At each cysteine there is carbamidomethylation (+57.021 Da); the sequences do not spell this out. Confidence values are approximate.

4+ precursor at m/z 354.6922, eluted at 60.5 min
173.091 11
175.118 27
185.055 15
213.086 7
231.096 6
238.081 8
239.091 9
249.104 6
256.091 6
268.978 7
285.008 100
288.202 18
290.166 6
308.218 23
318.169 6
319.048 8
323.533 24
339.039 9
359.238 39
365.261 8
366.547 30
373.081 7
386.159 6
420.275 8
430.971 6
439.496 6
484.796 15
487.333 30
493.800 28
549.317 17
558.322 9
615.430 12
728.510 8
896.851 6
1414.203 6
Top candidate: DNAEEELKKALR - very high, 99%
Chemical formula: C59H102N18O22
Cleavages seen: 8 of 11
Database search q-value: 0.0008
From protein: Non-muscle myosin II heavy chain (Q8SWQ7)
Fragment matches:
173.091 11 ?
175.118 27 y1
185.055 15 ?
213.086 7 ?
231.096 6 ?
238.081 8 ?
239.091 9 ?
249.104 6 ?
256.091 6 ?
268.978 7 ?
285.008 100 ?
288.202 18 y2
290.166 6 ?
308.218 23 y5++
318.169 6 ?
319.048 8 ?
323.533 24 ?
339.039 9 ?
359.238 39 y3
365.261 8 ?
366.547 30 ?
373.081 7 ?
386.159 6 ?
420.275 8 y7-H2O++
430.971 6 ?
439.496 6 ?
484.796 15 y8-H2O++
487.333 30 y4
493.800 28 y8++
549.317 17 y9-H2O++
558.322 9 y9++
615.430 12 y5
728.510 8 y6
896.851 6 ?
1414.203 6 ?

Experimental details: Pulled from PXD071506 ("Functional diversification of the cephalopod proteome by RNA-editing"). Species in the dataset: Homo sapiens and Doryteuthis pealeii. The proteins were cleaved with trypsin. Acquisition: HCD on Orbitrap Exploris 480.